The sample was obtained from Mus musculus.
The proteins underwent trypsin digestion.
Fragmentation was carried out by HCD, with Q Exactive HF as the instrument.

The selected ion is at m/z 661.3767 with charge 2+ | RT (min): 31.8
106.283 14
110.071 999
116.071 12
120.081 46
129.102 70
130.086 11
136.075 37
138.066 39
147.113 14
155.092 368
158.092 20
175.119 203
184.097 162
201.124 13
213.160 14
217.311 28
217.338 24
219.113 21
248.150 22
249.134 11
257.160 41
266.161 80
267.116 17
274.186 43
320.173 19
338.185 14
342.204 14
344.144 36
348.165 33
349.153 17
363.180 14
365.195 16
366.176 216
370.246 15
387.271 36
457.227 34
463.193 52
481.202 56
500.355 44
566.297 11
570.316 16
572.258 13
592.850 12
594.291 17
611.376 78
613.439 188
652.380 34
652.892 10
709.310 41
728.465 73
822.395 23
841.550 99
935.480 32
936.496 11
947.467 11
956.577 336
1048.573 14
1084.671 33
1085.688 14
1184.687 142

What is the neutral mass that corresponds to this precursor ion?
Applying (m/z − 1.00728) × 2 yields 1320.739 Da.

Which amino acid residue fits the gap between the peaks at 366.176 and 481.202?
It works out to 115.026, which fits aspartate (D) (residue mass 115.027).

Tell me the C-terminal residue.
R, that is, arginine.

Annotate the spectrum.
H immonium = 110.071; y1-NH3 = 158.092; y1 = 175.119; internal-IV = 213.160; y2-NH3 = 257.160; y2 = 274.186; a2 = 338.185; internal-IDI = 342.204; internal-K(+100.02)D = 344.144; b2-H2O = 348.165; b2-NH3 = 349.153; b2 = 366.176; y3-NH3 = 370.246; y3 = 387.271; internal-K(+100.02)DI = 457.227; b3-H2O = 463.193; b3 = 481.202; y4 = 500.355; a4 = 566.297; internal-K(+100.02)DID = 572.258; y9 2+ = 592.850; b4 = 594.291; y5 = 613.439; b5 = 709.310; y6 = 728.465; b6 = 822.395; y7 = 841.550; b7 = 935.480; y8 = 956.577; b8 = 1048.573; y9 = 1184.687

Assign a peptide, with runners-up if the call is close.
HK(+100.02)DIDILIVR (prob. 99%)

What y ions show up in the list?
y1, y2, y3, y4, y5, y6, y7, y8 and y9.

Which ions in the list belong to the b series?
b2, b3, b4, b5, b6, b7 and b8.

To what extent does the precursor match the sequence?
m/z (calc) = 661.3774; error = -1.0 ppm.